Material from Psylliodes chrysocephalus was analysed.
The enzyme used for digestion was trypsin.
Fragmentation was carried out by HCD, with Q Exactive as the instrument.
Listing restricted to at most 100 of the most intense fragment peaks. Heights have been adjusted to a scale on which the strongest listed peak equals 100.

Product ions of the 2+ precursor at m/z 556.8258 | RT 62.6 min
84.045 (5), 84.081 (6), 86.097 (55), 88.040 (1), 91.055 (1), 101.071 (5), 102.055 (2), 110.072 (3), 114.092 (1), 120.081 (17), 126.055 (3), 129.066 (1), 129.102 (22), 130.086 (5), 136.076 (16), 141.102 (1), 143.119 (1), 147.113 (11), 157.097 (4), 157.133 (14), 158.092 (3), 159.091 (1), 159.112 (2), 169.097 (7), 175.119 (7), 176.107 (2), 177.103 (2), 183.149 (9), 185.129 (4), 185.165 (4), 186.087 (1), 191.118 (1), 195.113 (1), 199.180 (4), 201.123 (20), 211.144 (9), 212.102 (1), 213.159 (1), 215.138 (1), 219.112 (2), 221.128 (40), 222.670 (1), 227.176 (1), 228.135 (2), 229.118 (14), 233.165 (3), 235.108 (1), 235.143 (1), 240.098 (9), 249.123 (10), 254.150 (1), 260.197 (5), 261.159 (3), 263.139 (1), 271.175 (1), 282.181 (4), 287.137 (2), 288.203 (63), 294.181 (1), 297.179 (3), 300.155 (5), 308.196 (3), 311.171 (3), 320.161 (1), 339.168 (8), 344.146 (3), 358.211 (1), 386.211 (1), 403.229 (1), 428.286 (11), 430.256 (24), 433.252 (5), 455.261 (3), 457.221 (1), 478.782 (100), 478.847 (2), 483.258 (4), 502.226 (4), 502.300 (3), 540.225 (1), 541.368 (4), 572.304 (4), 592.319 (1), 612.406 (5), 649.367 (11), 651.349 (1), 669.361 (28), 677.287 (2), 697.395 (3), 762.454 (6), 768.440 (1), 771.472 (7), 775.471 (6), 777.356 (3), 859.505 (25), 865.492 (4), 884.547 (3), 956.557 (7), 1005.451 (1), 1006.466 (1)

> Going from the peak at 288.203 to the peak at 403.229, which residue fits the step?
Between the peaks lies a gap of 115.026, matching aspartate (D), for which the residue mass is 115.027.

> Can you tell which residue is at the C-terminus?
The residue is arginine (R).

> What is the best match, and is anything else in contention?
GVPPLFVDLR
Assignment confidence: very strong

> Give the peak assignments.
y(1) +R = 175.12, y(2) +L = 288.20, y(3) +D = 403.23, y(4) +V = 502.30, y(5) +F = 649.37, y(6) +L = 762.45, y(7) +P = 859.51, y(7)²⁺ = 430.26, y(8) +P = 956.56, y(8)²⁺ = 478.78, b(2) +GV = 157.10, b(3) +P = 254.15, y(1)-NH3 = 158.09, y(2)-NH3 = 271.18, a(2) = 129.10, PL-CO internal = 183.15, PP internal = 195.11, DL-CO internal = 201.12, PL internal = 211.14, DL internal = 229.12, LF-CO internal = 233.17, LF internal = 261.16, VPP internal = 294.18, PPL internal = 308.20, PLF internal = 358.21, PLFVD internal = 572.30, PPLFVD internal = 669.36, immonium L/I = 86.10, immonium D = 88.04, immonium F = 120.08

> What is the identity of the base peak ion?
m/z 478.782 is identified as y(8)²⁺, representing the last 8 residues (PPLFVDLR), charge 2+.

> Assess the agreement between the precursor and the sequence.
-1.7 ppm, based on a calculated m/z of 556.8268.

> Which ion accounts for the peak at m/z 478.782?
The ion observed at m/z 478.782 is y(8)²⁺. It represents the last 8 residues (PPLFVDLR), charge 2+.